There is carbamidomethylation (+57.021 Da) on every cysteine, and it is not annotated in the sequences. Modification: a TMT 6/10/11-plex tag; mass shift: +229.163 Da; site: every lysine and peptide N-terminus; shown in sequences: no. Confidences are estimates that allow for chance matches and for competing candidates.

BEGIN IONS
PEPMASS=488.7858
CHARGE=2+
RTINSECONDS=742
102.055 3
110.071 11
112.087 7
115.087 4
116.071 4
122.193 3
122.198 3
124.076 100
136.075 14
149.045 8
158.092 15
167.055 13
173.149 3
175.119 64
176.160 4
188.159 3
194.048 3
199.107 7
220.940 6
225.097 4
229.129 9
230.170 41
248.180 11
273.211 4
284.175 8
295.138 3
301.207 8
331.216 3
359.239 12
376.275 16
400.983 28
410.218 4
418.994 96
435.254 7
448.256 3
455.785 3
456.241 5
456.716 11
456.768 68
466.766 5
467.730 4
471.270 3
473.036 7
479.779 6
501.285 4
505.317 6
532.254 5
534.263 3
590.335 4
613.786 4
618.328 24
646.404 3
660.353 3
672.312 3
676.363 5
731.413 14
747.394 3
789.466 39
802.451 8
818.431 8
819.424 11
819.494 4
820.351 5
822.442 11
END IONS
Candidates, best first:
1. ATSELAR [80%]
2. none of these [20%]
Observed mass: 975.557 Da
Fragment ions: 102.06 E immonium, 112.09 R-NH3 immonium, 158.09 y1-NH3+, 175.12 y1+, 229.13 y2-NH3+, 230.17 tag ion, 273.21 a1+, 301.21 b1+, 359.24 y3+, 479.78 prec-H2O++, 590.34 a4+, 618.33 b4+, 676.36 y6+, 731.41 b5+, 802.45 b6+

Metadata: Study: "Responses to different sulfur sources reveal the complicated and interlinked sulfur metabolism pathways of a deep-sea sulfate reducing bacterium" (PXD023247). Source species: Oceanidesulfovibrio marinus. Sample details: run type: fraction series; strain: CS1; material: cells. Digestion was done with trypsin. The spectra come from Q Exactive Plus, and fragmentation was by HCD.